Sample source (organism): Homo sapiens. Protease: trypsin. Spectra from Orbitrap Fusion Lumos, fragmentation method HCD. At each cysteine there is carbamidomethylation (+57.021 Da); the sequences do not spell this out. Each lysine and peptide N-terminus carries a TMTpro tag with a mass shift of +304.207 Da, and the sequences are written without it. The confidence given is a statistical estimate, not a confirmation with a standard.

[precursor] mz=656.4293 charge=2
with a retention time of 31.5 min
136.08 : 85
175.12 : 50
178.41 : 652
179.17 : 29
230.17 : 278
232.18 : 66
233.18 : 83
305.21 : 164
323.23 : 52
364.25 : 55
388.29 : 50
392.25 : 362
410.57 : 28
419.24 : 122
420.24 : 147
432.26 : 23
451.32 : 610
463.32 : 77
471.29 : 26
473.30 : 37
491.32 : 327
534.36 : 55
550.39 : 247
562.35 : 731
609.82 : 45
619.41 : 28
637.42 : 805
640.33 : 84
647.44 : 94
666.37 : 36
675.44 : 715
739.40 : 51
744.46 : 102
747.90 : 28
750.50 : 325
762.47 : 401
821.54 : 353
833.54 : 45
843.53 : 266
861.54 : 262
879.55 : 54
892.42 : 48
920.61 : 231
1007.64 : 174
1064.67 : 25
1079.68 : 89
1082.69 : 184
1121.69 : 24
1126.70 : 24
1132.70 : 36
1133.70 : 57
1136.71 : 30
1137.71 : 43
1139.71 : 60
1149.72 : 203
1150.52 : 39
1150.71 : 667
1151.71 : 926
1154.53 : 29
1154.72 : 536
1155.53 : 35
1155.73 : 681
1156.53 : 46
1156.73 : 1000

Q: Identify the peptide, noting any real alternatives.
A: SVAISVK
Estimated probability: 99%

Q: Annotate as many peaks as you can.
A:
- intact tag, 305.21
- a1, 364.25
- b1, 392.25
- y1, 451.32
- a2, 463.32
- b2-H2O, 473.30
- b2, 491.32
- a3, 534.36
- y2, 550.39
- b3, 562.35
- y3-H2O, 619.41
- y3, 637.42
- a4, 647.44
- b4, 675.44
- b5-H2O, 744.46
- y4, 750.50
- b5, 762.47
- y5, 821.54
- a6, 833.54
- b6-H2O, 843.53
- b6, 861.54
- y6, 920.61

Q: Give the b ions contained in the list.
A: b1, b2, b3, b4, b5 and b6.